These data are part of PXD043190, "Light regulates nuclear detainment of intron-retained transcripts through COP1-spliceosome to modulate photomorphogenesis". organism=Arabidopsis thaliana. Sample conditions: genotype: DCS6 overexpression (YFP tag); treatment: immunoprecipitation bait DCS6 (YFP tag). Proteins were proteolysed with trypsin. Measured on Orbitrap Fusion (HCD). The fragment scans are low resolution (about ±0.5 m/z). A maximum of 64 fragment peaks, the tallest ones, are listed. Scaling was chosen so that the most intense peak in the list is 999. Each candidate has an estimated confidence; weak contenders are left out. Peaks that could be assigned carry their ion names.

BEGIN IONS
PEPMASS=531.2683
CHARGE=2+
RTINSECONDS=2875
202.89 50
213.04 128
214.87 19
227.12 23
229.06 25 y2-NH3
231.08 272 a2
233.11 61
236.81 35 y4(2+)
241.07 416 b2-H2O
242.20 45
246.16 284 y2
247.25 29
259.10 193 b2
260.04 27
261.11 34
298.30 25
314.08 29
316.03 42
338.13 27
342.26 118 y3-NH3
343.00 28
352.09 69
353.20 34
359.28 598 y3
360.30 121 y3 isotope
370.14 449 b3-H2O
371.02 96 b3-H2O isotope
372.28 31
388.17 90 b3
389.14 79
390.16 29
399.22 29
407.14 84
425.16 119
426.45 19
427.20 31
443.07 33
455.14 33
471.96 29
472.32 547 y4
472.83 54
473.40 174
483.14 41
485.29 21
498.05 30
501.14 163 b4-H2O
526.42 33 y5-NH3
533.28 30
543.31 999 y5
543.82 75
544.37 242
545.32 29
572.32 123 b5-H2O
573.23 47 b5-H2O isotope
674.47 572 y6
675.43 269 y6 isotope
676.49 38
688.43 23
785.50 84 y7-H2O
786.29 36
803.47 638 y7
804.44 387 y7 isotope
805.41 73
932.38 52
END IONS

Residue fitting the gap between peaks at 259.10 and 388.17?
That is a gap of 129.07, so it matches glutamate (E) (residue mass 129.04).

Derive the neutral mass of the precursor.
It comes to 1060.522 Da, via (m/z − 1.00728) × 2.

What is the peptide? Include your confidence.
EEEMALLAR, confident

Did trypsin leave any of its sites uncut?
It has none.

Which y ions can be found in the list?
y2, y3, y4, y5, y6 and y7.

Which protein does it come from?
Splicing factor Cactin (CTN, F4I2J8), residues 186 to 194; it is shared, with other genes numbering 2.